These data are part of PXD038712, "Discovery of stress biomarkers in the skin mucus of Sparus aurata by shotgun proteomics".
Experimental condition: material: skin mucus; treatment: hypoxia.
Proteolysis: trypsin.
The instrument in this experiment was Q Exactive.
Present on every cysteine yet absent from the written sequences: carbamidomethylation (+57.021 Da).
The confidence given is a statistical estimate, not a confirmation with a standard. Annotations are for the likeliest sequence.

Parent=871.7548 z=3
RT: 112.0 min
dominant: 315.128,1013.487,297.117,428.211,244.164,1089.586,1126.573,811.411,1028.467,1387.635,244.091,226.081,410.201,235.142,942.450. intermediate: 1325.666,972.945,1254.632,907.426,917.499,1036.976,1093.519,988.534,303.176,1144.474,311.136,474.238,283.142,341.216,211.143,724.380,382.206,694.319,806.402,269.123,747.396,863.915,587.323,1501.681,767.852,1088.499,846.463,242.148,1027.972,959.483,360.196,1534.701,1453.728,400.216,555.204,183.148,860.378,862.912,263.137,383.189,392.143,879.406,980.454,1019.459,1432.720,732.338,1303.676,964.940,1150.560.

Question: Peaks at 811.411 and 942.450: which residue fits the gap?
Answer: A gap of 131.039 fits methionine (M), residue mass 131.040.

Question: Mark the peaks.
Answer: b3 315.128, y9 1013.487, b3-18 297.117, b4 428.211, y10 1126.573, y7 811.411, y19-17^2 1028.467, b2 244.091, b2-18 226.081, b4-18 410.201, y8 942.450, y12 1325.666, y18^2 972.945, y11 1254.632, y17^2 907.426, y19^2 1036.976, y20^2 1093.519, y2 303.176, y4 474.238, y6 724.380, y15^2 806.402, y16^2 863.915, y5 587.323, internal-IQ 242.148, y19-18^2 1027.972, y3 360.196, y13 1453.728, a4 400.216

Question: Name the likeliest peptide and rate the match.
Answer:
1. ENALIQMSDGTQAQLAMSHLNGQR: very high

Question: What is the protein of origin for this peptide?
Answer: Polypyrimidine tract-binding protein 1 (PTBP1, A0A671YY51), residues 419 to 442.

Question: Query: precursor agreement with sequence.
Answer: The theoretical value, m/z 871.7551, yields a relative error of -0.4 ppm.

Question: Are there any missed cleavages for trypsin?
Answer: None were missed.